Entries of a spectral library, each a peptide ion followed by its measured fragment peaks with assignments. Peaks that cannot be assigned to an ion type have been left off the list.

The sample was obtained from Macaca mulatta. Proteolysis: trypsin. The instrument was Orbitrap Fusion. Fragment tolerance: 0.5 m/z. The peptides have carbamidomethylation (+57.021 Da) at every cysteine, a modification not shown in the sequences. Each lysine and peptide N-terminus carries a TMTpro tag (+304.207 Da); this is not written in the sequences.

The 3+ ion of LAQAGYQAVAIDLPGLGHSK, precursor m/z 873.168
```
mass=451.28, height=0.06 [y1]
mass=454.74, height=0.11 [b6(2+)]
mass=489.27, height=0.07 [b2]
mass=500.22, height=0.41 [y7(2+)]
mass=538.31, height=0.27 [y2]
mass=554.30, height=1.00 [b8(2+)]
mass=556.74, height=0.48 [y8(2+)]
mass=603.83, height=0.44 [b9(2+)]
mass=617.33, height=0.09 [b3]
mass=639.36, height=0.35 [b10(2+)]
mass=675.41, height=0.14 [y3]
mass=688.37, height=0.09 [b4]
mass=696.37, height=0.14 [b11(2+)]
mass=706.37, height=0.07 [y11(2+)]
mass=732.43, height=0.32 [y4]
mass=733.25, height=0.06 [y4 isotope]
mass=745.44, height=0.19 [b5]
mass=845.47, height=0.07 [y5]
mass=855.66, height=0.06 [y14(2+)]
mass=902.47, height=0.08 [y6]
mass=908.42, height=0.10 [b6]
mass=999.57, height=0.87 [y7]
mass=1000.51, height=0.41 [y7 isotope]
mass=1036.54, height=0.09 [b7]
mass=1037.46, height=0.06 [b7 isotope]
mass=1040.49, height=0.08 [b18(2+)]
mass=1084.09, height=0.06 [b19(2+)]
mass=1107.52, height=0.09 [b8]
mass=1112.68, height=0.12 [y8]
mass=1206.77, height=0.11 [b9]
mass=1227.71, height=0.23 [y9]
mass=1228.66, height=0.17 [y9 isotope]
mass=1277.67, height=0.10 [b10]
mass=1340.76, height=0.10 [y10]
mass=1390.78, height=0.06 [b11]
mass=1411.80, height=0.09 [y11]
mass=1505.78, height=0.26 [b12]
mass=1506.76, height=0.17 [b12 isotope]
mass=1618.88, height=0.24 [b13]
mass=1619.84, height=0.14 [b13 isotope]
```
How sure: very high, 99%